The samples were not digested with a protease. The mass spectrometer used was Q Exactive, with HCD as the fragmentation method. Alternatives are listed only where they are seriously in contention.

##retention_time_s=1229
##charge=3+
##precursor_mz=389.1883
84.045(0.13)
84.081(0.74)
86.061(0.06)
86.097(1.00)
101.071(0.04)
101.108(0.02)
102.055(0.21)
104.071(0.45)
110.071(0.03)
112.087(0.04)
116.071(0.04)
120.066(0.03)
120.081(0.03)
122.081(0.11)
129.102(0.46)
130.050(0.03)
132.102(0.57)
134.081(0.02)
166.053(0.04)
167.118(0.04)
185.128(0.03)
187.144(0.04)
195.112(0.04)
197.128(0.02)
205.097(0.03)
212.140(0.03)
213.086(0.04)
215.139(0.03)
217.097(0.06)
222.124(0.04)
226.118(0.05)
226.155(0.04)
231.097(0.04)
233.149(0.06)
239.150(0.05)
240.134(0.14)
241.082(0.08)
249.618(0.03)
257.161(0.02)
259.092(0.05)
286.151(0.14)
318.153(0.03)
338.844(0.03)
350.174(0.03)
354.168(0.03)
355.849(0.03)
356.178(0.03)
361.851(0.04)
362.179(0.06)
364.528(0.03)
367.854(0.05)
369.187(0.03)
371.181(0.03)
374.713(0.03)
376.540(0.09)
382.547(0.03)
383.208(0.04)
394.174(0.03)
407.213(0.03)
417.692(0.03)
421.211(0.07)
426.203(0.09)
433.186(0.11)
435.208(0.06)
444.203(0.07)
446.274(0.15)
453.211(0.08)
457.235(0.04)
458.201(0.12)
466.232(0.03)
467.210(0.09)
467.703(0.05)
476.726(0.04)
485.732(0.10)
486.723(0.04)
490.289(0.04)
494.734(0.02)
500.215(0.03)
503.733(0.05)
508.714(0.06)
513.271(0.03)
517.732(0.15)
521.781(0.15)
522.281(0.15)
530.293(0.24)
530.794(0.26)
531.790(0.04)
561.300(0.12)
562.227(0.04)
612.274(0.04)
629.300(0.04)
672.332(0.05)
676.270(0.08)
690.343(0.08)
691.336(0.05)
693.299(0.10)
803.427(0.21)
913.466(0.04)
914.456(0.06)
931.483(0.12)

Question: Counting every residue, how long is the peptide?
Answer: A total of 9 residues.

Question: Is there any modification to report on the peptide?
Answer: Yes. What should be reported: oxidation on M3.

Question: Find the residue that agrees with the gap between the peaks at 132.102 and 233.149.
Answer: They sit 101.047 apart, and that matches threonine (T) (residue mass 101.048).

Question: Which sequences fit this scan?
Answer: REM(ox)ENKETL
Match confidence: 0.99

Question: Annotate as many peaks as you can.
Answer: imm. L/I = 86.10, imm. K-NH3 = 84.08, y1 = 132.10, imm. E = 102.06, b8(2+) = 517.73, b2 = 286.15, imm. E-H2O = 84.05, b7-H2O(2+) = 458.20, b3 = 433.19, b7(2+) = 467.21, b5 = 676.27, b3(2+) = 217.10, y2 = 233.15, parent-CH4SO(3+) = 367.85, b4 = 562.23, imm. R-NH3 = 112.09, y4 = 490.29, b5-CH4SO = 612.27, b3-CH4SO = 369.19, y2-H2O = 215.14, b6-NH3(2+) = 394.17, imm. K = 101.11

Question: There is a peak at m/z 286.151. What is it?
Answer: At m/z 286.151 the ion is b2, which denotes the first 2 residues (RE), charge 1+.

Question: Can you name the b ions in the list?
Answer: b2, b3, b4, b5, b7 and b8.

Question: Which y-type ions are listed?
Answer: y1, y2 and y4.